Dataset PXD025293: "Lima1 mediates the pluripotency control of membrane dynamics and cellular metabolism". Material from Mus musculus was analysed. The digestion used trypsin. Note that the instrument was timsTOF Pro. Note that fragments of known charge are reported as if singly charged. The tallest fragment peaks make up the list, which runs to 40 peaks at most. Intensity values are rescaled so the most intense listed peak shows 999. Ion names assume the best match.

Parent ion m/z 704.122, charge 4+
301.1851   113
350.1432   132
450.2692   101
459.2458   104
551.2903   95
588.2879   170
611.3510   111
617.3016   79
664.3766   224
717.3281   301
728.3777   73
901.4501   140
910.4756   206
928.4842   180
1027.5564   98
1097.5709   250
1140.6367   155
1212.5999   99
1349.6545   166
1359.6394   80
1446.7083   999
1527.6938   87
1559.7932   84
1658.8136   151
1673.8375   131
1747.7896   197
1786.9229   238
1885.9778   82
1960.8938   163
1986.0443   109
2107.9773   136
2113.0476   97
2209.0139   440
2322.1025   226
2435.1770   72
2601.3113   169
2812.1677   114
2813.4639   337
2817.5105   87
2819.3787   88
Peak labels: y3 (459.25); y4 (588.29); y5 (717.33); y7 (901.45); y9 (1097.57); y10 (1212.60); y11 (1349.65); y12 (1446.71); y13 (1559.79); y14 (1673.84); y15 (1786.92); y16 (1885.98); y22 (2601.31); b5 (551.29); b6 (664.38); b8 (928.48); b9 (1027.56); b10 (1140.64); b8-H2O (910.48); precursor (2813.46); int(PHD) (350.14); int(PHDPVA) (617.30)
Proposed sequence: VLSHNLYTVLNIPHDPVALEEHFR
Confidence: 0.99
Mods: none
Chemical formula: C129H197N35O36
Source protein: Differentially expressed in FDCP 6 (Def6, Q8C2K1)
Protein positions: 33-56
Neutral mass: 2812.459 Da
Order not fixed by the main ion series: V1-L2, S3-N5, Y7-T8, P16-V17, A18-L19, H22-R24